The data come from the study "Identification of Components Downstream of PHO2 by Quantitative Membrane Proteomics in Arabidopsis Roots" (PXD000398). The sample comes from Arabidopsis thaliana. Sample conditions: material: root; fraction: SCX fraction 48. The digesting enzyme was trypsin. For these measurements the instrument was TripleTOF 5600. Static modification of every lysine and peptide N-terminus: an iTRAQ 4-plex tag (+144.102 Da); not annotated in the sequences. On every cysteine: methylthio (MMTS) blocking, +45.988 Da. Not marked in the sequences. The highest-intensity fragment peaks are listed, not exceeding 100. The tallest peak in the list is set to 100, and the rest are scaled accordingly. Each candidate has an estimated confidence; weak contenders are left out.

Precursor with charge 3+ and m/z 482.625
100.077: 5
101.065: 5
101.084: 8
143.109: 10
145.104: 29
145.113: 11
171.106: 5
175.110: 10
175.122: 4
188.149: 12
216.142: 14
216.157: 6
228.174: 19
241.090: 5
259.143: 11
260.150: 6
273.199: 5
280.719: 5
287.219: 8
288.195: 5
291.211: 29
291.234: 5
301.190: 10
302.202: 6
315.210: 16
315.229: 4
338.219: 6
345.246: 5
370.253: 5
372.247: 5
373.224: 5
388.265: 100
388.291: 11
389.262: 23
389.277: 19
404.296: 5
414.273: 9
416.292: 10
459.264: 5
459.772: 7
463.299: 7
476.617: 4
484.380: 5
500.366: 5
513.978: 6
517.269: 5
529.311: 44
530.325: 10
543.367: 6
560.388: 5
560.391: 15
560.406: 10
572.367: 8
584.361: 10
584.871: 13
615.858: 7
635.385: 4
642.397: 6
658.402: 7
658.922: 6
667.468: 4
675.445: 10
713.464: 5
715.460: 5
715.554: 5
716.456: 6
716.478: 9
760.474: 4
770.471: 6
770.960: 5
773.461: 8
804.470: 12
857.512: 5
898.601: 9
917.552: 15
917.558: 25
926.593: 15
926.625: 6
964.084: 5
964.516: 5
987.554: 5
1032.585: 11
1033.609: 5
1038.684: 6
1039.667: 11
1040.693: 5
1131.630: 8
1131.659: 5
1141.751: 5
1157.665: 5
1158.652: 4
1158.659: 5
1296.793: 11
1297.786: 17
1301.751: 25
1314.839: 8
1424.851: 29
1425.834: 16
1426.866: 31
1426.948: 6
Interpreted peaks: 175.122 (y_1 +R) | 560.406 (y_3 +KI) | 338.219 (y_4^2 +D) | 804.470 (y_5 +E) | 917.552 (y_6 +L) | 1032.585 (y_7 +D) | 1131.659 (y_8 +V) | 615.858 (y_9^2 +V) | 315.210 (b_2 +AV) | 529.311 (b_4 +VD) | 642.397 (b_5 +L) | 1158.659 (b_8 +EDK) | 543.367 (y_3-NH3) | 658.402 (y_4-NH3) | 188.149 (a_1) | 287.219 (a_2) | 476.617 (precursor-H2O^3)
Match: AVVDLEDKIR, probability 99%
Modifications: only the fixed ones; Share of listed intensity explained: 17%; Backbone bonds with an ion: 9 of 9; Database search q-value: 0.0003; Observed mass: 1444.853 Da; Order taken from the database: none